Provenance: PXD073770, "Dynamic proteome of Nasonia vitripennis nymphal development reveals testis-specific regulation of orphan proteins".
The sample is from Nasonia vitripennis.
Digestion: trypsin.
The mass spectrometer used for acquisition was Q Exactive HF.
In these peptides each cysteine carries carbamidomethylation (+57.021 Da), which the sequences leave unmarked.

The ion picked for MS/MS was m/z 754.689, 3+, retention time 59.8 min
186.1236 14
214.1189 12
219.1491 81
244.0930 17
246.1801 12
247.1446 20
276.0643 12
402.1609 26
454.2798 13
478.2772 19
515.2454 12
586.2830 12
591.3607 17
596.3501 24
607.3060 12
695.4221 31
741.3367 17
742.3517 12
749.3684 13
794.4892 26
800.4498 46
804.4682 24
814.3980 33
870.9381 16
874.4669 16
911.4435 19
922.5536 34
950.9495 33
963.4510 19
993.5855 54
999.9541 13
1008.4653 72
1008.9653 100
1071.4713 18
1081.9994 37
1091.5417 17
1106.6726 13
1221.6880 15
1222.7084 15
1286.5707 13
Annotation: 219.15 (a2+) | 247.14 (b2+) | 814.40 (y13++) | 870.94 (y14++) | 950.95 (y15++) | 963.45 (y8+) | 999.95 (y16-NH3++) | 1008.47 (y16++) | 1008.97 (y16++ M+1) | 1082.00 (y17++) | 1091.54 (y9+)
Best hit: VFDCIMNYKKDECEGLLK, very likely
Modifications: only the fixed ones; Chemical formula: C98H156N24O31S3; Theoretical neutral mass: 2261.0530 Da; Matched intensity: 44%; Bonds covered: 7 of 17; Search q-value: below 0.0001; Source protein: Tr-type G domain-containing protein (A0A7M7G7I0); Organism: Nasonia vitripennis; Observed mass: 2261.045 Da
Further peaks fit a co-eluting peptide: SAQDLAQVVAAHVAK [z=2] - 402.16 (b4+) | 454.28 (y4+) | 515.25 (b5+) | 586.28 (b6+) | 596.35 (y6+) | 695.42 (y7+) | 794.49 (y8+) | 922.55 (y9+) | 993.59 (y10+) | 1106.67 (y11+)